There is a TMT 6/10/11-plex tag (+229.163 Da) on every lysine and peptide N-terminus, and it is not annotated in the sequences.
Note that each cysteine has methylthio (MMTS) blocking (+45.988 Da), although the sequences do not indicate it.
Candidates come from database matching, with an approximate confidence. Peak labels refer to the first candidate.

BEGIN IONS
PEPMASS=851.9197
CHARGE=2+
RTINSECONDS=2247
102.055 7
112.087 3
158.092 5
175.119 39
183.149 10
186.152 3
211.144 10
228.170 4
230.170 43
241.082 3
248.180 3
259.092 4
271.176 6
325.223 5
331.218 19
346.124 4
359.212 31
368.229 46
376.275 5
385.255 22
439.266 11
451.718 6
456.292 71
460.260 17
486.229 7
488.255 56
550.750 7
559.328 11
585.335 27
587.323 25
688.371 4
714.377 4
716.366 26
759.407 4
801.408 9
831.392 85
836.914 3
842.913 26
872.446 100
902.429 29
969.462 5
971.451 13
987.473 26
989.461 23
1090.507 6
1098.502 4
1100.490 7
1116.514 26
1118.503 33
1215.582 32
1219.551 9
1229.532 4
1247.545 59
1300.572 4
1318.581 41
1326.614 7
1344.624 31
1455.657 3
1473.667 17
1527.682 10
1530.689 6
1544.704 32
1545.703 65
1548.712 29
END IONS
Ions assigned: 175.119: y1; 385.255: y3; 456.292: y4; 585.335: y5; 714.377: y6; 801.408: y7; 872.446: y8; 987.473: y9; 1116.514: y10; 1215.582: y11; 1344.624: y12; 359.212: b1; 488.255: b2; 587.323: b3; 716.366: b4; 831.392: b5; 902.429: b6; 989.461: b7; 1118.503: b8; 1247.545: b9; 1318.581: b10; 158.092: y1-NH3; 271.176: y2-NH3; 368.229: y3-NH3; 439.266: y4-NH3; 969.462: y9-H2O; 1098.502: y10-H2O; 1326.614: y12-H2O; 971.451: b7-H2O; 1100.490: b8-H2O; 1229.532: b9-H2O; 1300.572: b10-H2O; 331.218: a1; 460.260: a2; 559.328: a3; 688.371: a4; 1090.507: a8; 1219.551: a9; 842.913: prec-H2O++; 183.149: int(PL-CO); 211.144: int(PL); 241.082: int(EE-H2O); 259.092: int(EE); 346.124: int(SEE); 102.055: Imm-E; 112.087: Imm-R-NH3; 230.170: tag ion
Assignment: EEVEDASEEAPLR (almost certain, 99%)
Modifications: only the fixed ones; Calculated monoisotopic mass: 1701.8260 Da; Share of listed intensity explained: 84%; Bond coverage: 11 of 12; Protein's organism: Mus musculus; Observed mass: 1701.825 Da; Specificity: one end was not made by the enzyme

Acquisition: Organism(s): Mus musculus. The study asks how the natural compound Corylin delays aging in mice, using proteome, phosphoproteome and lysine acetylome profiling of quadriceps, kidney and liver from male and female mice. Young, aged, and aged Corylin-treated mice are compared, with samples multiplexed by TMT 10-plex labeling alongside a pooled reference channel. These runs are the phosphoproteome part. Sample details: strain: C57BL/6J; material: quadriceps muscle; extract: TiO2 phosphopeptide enrichment (acetyl-lysine flow-through); sex: female; mixed groups: young, aged, aged + Corylin, pooled reference. Enzyme used for proteolysis: trypsin. Tandem mass spectra were obtained on Orbitrap Fusion Lumos.